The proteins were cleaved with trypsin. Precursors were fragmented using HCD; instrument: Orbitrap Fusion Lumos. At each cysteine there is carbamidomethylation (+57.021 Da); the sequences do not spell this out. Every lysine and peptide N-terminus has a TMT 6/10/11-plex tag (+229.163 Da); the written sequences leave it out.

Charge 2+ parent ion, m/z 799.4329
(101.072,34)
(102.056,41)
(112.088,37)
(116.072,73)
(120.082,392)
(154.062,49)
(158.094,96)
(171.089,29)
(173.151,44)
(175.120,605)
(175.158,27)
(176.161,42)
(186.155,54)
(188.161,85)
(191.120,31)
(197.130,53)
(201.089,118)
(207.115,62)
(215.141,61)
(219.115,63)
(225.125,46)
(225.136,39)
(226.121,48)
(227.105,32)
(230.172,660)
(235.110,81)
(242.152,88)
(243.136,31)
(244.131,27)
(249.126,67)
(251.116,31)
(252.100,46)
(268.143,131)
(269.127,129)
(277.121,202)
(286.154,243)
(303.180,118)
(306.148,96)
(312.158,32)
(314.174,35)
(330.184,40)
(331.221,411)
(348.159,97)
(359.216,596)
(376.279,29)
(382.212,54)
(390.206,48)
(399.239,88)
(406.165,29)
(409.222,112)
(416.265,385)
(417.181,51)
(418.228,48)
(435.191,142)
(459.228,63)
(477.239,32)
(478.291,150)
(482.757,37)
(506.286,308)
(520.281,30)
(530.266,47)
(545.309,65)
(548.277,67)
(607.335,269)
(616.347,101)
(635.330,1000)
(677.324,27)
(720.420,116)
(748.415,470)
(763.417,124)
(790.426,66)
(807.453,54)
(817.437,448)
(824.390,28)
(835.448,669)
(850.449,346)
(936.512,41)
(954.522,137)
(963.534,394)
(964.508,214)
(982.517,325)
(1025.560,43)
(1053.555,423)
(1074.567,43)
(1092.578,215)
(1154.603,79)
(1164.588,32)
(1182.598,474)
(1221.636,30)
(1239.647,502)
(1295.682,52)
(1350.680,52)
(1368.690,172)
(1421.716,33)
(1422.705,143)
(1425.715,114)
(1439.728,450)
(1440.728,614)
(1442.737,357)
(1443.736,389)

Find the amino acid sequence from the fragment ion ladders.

The precursor, m/z 799.4329 with charge state 2+, has neutral mass 1596.851 Da.

Stepping through the y ions from the C-terminus, beginning from water plus a proton (19.018):
y1 175.120: +156.102 = R
y2 303.180: +128.060 = Q
y3 416.265: +113.085 = L/I
y4 545.309: +129.044 = E
y5 616.347: +71.038 = A
y6 763.417: +147.070 = F
y7 850.449: +87.032 = S
y8 963.534: +113.085 = L/I
y9 1092.578: +129.044 = E
y10 1239.647: +147.069 = F
MH+ minus the last y ion: 358.21 = E with the terminal +229.16

Reading from the N-terminal end, the b series starts at a proton (1.007):
b1 359.216: +358.209 = E with the terminal +229.16
b2 506.286: +147.070 = F
b3 635.330: +129.044 = E
b4 748.415: +113.085 = L/I
b5 835.448: +87.033 = S
b6 982.517: +147.069 = F
b7 1053.555: +71.038 = A
b8 1182.598: +129.043 = E
b9 1295.682: +113.084 = L/I
Between the last b ion and the whole peptide (MH+ - H2O): 284.17 = tentatively Q + R, order unknown

Calculated mass 1596.835 Da; matched peptide EFEISFAEIQR. Caveat: nothing in these steps tells L from I.

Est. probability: 99%
Peak labels:
- 101.072: Q immonium
- 102.056: E immonium
- 112.088: R-NH3 immonium
- 120.082: F immonium
- 158.094: y1-NH3
- 175.120: y1
- 191.120: int(FA-CO)
- 201.089: int(AE)
- 207.115: int(SF-CO)
- 215.141: int(EI-CO)
- 219.115: int(FA)
- 225.125: int(EI-H2O)
- 230.172: whole tag
- 235.110: int(SF)
- 242.152: int(IQ)
- 243.136: int(EI)
- 249.126: int(FE-CO)
- 277.121: int(FE)
- 286.154: y2-NH3
- 303.180: y2
- 306.148: int(SFA)
- 314.174: int(AEI)
- 331.221: a1
- 348.159: int(FAE)
- 359.216: b1
- 382.212: y6++
- 390.206: int(FEI)
- 399.239: y3-NH3
- 416.265: y3
- 435.191: int(SFAE)
- 477.239: int(FEIS)
- 478.291: a2
- 506.286: b2
- 545.309: y4
- 607.335: a3
- 616.347: y5
- 635.330: b3
- 720.420: a4
- 748.415: b4
- 763.417: y6
- 790.426: p-H2O++
- 807.453: a5
- 817.437: b5-H2O
- 835.448: b5
- 850.449: y7
- 954.522: a6
- 963.534: y8
- 964.508: b6-H2O
- 982.517: b6
- 1025.560: a7
- 1053.555: b7
- 1074.567: y9-H2O
- 1092.578: y9
- 1154.603: a8
- 1164.588: b8-H2O
- 1182.598: b8
- 1221.636: y10-H2O
- 1239.647: y10
- 1295.682: b9